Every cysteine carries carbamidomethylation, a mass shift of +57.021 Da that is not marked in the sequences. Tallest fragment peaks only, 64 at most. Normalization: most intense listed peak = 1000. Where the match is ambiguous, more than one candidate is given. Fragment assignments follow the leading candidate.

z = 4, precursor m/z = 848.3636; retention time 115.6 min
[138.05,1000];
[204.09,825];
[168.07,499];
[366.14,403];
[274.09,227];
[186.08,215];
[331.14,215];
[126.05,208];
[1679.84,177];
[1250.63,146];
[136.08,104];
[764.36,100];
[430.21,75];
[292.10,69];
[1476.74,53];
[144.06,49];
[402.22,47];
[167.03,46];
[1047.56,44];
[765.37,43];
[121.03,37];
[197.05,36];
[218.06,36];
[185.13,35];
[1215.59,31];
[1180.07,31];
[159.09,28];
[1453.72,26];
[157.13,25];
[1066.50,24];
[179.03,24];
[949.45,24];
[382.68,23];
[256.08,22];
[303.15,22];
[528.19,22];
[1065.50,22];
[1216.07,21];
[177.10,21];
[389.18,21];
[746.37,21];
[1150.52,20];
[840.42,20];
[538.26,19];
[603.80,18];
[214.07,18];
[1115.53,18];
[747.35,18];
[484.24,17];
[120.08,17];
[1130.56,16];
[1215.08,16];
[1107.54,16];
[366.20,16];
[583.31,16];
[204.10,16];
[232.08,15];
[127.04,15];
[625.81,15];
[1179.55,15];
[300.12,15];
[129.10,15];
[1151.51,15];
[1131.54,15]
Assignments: -
Best candidate: not identified

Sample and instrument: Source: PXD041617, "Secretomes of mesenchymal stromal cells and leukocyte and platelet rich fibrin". Organism of origin: Homo sapiens. The study compares the secreted proteome of human bone marrow mesenchymal stromal cells with that of leukocyte- and platelet-rich fibrin, an established growth-factor therapy, in the context of wound healing and regeneration. Conditioned media from three donors per group were analysed by label-free quantitative proteomics, with an additional pooled sample per group. Sample conditions: material: L-PRF conditioned medium; extract: conditioned medium, 3 kDa ultrafiltration. Peptides were generated by digestion with trypsin. Fragmentation: HCD; instrument: LTQ Orbitrap Elite.